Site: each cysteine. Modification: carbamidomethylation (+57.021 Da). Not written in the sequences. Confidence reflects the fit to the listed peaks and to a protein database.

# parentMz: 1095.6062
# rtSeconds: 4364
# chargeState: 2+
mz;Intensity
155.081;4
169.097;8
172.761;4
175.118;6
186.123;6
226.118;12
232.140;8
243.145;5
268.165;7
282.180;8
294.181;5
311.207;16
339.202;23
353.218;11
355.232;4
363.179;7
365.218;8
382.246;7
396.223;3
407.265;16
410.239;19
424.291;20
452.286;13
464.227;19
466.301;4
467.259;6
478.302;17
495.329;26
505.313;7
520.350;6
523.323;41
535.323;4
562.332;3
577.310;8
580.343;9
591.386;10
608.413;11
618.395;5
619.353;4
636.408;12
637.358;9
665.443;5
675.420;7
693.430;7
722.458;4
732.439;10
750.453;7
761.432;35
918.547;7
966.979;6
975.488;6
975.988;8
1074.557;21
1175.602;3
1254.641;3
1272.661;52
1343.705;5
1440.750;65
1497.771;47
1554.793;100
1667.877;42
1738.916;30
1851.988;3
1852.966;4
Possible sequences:
#1 LGPALALGGPAPTPTDALITMGR (high)
PTMs: none | Molecular formula: C97H164N26O29S | Error: +4.6 ppm | Share of listed intensity explained: 81% | Cleavages seen: 17 of 22 | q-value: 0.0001 | Stretches of unproven order: L1-P3, P14-D16, A17-L18
Assigned peaks:
ion	m/z
y1	175.118
y2	232.140
y3	363.179
y4	464.227
y5	577.310
y7	761.432
y10	1074.557
y11	1175.602
y12	1272.661
y13	1343.705
y14	1440.750
y15	1497.771
y16	1554.793
y17	1667.877
y18	1738.916
y19	1851.988
b3	268.165
b4	339.202
b5	452.286
b6	523.323
b7	636.408
b8	693.430
b9	750.453
b11	918.547
y12-18	1254.641
b6-18	505.313
b7-18	618.395
b8-18	675.420
b9-18	732.439
a4	311.207
a5	424.291
a6	495.329
a7	608.413
a9	722.458
int. GP	155.081
int. PA	169.097
int. GPA	226.118
int. PAL	282.180
int. PALA	353.218
int. LALG	355.232
int. PALAL	466.301

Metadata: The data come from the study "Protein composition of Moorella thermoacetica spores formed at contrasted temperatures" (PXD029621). The sample is from Moorella thermoacetica ATCC 39073. Conditions of this sample: strain: ATCC 39073; material: spores; treatment: sporulation at 55 °C; medium: meat liver agar; extract: total spore protein extract. Enzyme used for proteolysis: trypsin. Note that the data were acquired on Exactive Plus with HCD fragmentation.